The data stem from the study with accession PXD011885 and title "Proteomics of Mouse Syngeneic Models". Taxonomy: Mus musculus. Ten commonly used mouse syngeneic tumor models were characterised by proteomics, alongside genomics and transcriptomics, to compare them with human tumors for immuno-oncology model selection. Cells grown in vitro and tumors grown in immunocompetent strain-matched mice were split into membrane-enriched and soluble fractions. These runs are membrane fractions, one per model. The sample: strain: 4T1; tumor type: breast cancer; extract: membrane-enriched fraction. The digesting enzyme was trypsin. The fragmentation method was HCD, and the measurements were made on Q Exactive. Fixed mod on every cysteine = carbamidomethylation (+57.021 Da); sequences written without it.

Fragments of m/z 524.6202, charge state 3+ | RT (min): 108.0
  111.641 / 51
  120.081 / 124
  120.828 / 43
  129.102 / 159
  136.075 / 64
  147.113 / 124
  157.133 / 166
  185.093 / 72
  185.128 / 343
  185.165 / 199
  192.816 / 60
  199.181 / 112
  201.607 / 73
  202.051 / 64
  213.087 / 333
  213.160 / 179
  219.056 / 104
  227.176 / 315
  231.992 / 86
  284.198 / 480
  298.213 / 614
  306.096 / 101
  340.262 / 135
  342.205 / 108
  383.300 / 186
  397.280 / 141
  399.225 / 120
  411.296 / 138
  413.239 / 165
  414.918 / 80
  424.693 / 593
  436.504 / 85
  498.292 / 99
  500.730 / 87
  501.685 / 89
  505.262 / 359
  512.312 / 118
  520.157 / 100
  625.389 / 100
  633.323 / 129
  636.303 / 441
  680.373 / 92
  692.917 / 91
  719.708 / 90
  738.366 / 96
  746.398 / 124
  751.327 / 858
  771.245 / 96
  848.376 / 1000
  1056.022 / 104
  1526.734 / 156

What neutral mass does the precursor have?
1570.839 Da; that is (m/z − 1.00728) times 3.

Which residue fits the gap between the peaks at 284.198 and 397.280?
They sit 113.082 apart, and that matches leucine or isoleucine (L/I) (residue mass 113.084).

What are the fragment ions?
y1-H2O = 129.102 | y1 = 147.113 | int(LA-CO) = 157.133 | int(PD-CO) = 185.093 | int(LA) = 185.128 | a2 = 185.165 | int(LL-CO) = 199.181 | int(PD) = 213.087 | b2 = 213.160 | int(LL) = 227.176 | b3 = 284.198 | int(LAL) = 298.213 | int(LLD) = 342.205 | b4 = 397.280 | int(LALL) = 411.296 | int(ALLD) = 413.239 | y7++ = 424.693 | y4 = 505.262 | b6 = 625.389 | y5 = 636.303 | y6 = 751.327 | y7 = 848.376

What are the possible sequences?
- VLALLDVPDMTQEK [0.99]